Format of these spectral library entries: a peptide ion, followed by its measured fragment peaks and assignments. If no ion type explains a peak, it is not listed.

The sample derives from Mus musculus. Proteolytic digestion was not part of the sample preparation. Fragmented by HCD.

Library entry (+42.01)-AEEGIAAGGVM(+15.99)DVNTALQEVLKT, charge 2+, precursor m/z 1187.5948
114.056[4] (b1)
241.082[3] (int. EE-18)
242.187[8] (int. LK)
243.098[11] (b2)
248.161[18] (y2)
259.093[7] (int. EE)
298.104[6] (int. EEG-18)
316.115[17] (int. EEG)
343.235[3] (y3-18)
361.245[7] (y3)
372.141[24] (b3)
411.152[9] (b4-18)
429.163[100] (b4)
460.314[6] (y4)
514.252[5] (a5)
524.236[7] (b5-18)
542.247[55] (b5)
589.357[7] (y5)
595.274[5] (b6-18)
613.284[39] (b6)
684.321[10] (b7)
717.415[7] (y6)
741.343[4] (b8)
798.365[4] (b9)
830.500[7] (y7)
901.537[5] (y8)
1002.586[4] (y9)
1116.629[9] (y10)
1330.724[4] (y12)
1477.760[6] (y13)
1690.874[6] (y16)
1761.910[3] (y17)
Confidence in the match: 0.99

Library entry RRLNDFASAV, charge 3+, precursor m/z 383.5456
118.087[81] (y1)
120.081[23] (imm F)
189.123[12] (y2)
328.185[100] (b5^2)
401.720[22] (b6^2)
437.238[36] (b7^2)
471.749[79] (b8-18^2)
480.754[82] (b8^2)
507.268[8] (b9-18^2)
516.273[30] (b9^2)
638.337[7] (b5-17)
Confidence in the match: 0.99